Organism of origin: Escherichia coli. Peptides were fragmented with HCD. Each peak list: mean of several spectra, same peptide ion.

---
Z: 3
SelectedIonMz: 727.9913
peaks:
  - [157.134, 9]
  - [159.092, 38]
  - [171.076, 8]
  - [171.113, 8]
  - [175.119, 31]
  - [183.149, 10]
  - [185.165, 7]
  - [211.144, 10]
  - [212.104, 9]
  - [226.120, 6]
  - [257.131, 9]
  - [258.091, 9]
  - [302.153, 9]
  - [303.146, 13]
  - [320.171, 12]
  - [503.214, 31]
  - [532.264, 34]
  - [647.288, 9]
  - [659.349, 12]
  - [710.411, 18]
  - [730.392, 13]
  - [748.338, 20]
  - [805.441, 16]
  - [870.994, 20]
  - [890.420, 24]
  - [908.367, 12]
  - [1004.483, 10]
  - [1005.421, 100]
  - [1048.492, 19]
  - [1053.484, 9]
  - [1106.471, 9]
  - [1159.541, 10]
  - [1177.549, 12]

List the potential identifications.
1. YRPLEAC(+57.02)WTPC(+57.02)TDGYHR [99%]

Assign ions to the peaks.
159.09 Imm-W, 175.12 y1, 183.15 int(PL-CO), 211.14 int(PL), 258.09 int(PC(+57.02)), 303.15 b2-NH3, 320.17 b2, 503.21 y8²⁺, 532.26 y4, 647.29 y5, 659.35 b5, 730.39 b6, 748.34 y6, 890.42 b7, 908.37 y7, 1005.42 y8, 1106.47 y9, 1159.54 b9-H2O, 1177.55 b9

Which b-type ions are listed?
b2, b5, b6, b7 and b9.

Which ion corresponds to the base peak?
Ion: y8. m/z: 1005.421. Corresponds to the last 8 residues (PCTDGYHR), charge 1+.

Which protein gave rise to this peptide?
Uncharacterized protein YbjD (ybjD, P75828), residues 93 to 109.

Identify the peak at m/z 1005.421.
m/z 1005.421: y8, the last 8 residues (PCTDGYHR), charge 1+.